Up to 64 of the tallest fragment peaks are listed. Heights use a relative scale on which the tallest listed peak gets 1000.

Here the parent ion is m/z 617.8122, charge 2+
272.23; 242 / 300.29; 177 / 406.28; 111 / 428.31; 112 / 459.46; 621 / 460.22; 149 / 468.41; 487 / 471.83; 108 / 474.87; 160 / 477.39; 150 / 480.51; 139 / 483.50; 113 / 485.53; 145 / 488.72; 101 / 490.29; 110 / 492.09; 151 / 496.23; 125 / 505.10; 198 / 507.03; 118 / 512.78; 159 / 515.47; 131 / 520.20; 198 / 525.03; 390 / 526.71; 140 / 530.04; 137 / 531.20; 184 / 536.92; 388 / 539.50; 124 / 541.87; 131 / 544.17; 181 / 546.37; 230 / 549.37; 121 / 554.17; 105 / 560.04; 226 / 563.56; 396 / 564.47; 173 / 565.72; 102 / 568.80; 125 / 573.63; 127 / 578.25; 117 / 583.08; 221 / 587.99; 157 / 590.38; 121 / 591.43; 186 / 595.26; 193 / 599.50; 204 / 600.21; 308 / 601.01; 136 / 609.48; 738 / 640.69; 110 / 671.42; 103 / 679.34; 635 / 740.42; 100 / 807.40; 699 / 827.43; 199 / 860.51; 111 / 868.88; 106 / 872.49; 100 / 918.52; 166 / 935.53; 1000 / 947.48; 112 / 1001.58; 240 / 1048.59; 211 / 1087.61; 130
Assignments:
- y9+, 935.53
- y8+, 807.40
- y7+, 679.34
- y9-H2O++, 459.46
- y9++, 468.41
- y10++, 525.03
- a2+, 272.23
- y10+, 1048.59
- b2+, 300.29
- y5+, 477.39
- b3+, 428.31
- y4+, 406.28
- b5+, 671.42
- b6-H2O+, 740.42
Peptide: WLQKDSAGSSR [almost certain, 99%]
PTMs: none; Elemental formula: C52H83N17O18; Calculated monoisotopic mass: 1233.6102 Da; Error: -0.3 ppm; Cleavages seen: 7 of 10; Precursor neutral mass: 1233.610 Da

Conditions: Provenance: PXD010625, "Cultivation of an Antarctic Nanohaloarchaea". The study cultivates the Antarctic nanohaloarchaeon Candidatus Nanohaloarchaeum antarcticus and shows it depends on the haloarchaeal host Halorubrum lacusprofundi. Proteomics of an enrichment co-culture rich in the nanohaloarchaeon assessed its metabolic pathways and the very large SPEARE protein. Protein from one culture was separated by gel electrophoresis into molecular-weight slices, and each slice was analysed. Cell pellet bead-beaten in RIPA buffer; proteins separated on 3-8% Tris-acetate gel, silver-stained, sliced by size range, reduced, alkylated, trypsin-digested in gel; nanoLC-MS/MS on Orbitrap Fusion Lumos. Sample details: run type: fraction series; organism: Candidatus Nanohaloarchaeum antarcticus with Halorubrum lacusprofundi (enrichment co-culture); material: cells (whole cell protein extract); extract: SDS-PAGE gel slice, in-gel trypsin digest; fraction: gel slice 175-315 kDa. Digest: trypsin. Data were collected on Orbitrap Fusion Lumos. Fragment tolerance: 0.5 m/z.